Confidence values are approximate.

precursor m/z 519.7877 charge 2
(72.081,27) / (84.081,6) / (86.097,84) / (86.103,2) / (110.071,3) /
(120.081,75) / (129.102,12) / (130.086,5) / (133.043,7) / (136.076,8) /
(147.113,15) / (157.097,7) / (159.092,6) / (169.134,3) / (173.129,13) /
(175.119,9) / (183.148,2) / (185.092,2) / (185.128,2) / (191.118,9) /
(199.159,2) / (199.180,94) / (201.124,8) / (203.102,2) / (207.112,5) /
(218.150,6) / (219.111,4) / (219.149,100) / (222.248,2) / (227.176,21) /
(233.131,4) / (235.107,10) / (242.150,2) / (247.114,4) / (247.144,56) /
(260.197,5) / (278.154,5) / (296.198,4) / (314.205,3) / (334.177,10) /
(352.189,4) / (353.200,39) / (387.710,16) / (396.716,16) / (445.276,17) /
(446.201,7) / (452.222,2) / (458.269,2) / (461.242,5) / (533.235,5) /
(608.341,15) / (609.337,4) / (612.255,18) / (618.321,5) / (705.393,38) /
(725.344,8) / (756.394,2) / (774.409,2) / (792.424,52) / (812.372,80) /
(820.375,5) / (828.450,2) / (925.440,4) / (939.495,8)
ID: VFSPYGQLK [fairly confident]
Modified residues: none; Error: +6.0 ppm; Explained intensity: 64%; Cleavages seen: 7 of 8; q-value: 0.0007; From protein: Uncharacterized protein (PSYICH_LOCUS1256, A0A9P0CB70); Location: 68-76; Protein's organism: Psylliodes chrysocephalus
Marked peaks:
y1	147.113
y2	260.197
y4	445.276
y5	608.341
y6	705.393
y6++	353.200
y7	792.424
y7++	396.716
y8	939.495
b2	247.144
b3	334.177
y1-H2O	129.102
y1-NH3	130.086
y7-H2O	774.409
y7-H2O++	387.710
y8-H2O++	461.242
a2	219.149
internal-SP-CO	157.097
internal-SP	185.092
internal-FS-CO	207.112
internal-FS	235.107
internal-QL	242.150
internal-PYGQ	446.201
imm(V)	72.081
imm(K-NH3)	84.081
imm(L/I)	86.097
imm(F)	120.081
imm(Y)	136.076

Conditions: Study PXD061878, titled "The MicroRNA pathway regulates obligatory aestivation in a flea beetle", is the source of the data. Origin (species): Psylliodes chrysocephalus. Conditions of this sample: material: whole body, adult females (pool of 4). Enzyme used for proteolysis: trypsin. The instrument was Q Exactive, and the fragmentation method was HCD.